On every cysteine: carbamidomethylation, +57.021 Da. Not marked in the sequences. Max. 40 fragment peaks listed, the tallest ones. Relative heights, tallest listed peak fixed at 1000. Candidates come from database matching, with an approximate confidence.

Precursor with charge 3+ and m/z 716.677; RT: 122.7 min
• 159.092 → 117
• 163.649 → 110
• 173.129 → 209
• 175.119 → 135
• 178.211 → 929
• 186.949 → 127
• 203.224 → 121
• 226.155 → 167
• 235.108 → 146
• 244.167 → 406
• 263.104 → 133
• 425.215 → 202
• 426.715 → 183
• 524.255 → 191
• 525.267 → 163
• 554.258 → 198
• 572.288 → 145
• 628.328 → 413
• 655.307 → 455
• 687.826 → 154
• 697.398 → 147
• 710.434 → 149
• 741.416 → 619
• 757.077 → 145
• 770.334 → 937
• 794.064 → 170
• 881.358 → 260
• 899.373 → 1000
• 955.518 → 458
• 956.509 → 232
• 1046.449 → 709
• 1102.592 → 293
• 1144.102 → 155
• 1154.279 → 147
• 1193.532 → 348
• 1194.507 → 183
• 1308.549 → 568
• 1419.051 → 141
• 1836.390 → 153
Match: TKDSPVLVDFFEDTESYR, very high, 99%
Elemental formula: C96H142N22O34 | Calculated mass: 2147.0059 Da | Explained intensity: 60% | Bond coverage: 11 of 17 | Protein: Histidine-rich glycoprotein (EGK_11809, G7MJ28) | Residues: 138-155 | Measured neutral mass: 2147.009 Da | Termini: one end was not made by the enzyme | Residues whose order the peaks leave open: T1-V6, S16-Y17
Matched peaks:
175.12 y1
425.22 y3
554.26 y4
655.31 y5
770.33 y6
899.37 y7
1046.45 y8
1193.53 y9
1308.55 y10
628.33 b6
741.42 b7
955.52 b9
1102.59 b10
881.36 y7-H2O
235.11 int DF-CO
263.10 int DF

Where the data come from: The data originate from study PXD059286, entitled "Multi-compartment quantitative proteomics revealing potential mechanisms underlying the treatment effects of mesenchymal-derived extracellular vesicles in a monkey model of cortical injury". Derived from Macaca mulatta. Conditions of this sample: material: depleted plasma; health: cortical injury of primary motor cortex; time: 14 days after injury (before second infusion). Proteins were cut into peptides with trypsin. Instrument and fragmentation method: Orbitrap Fusion Lumos, HCD.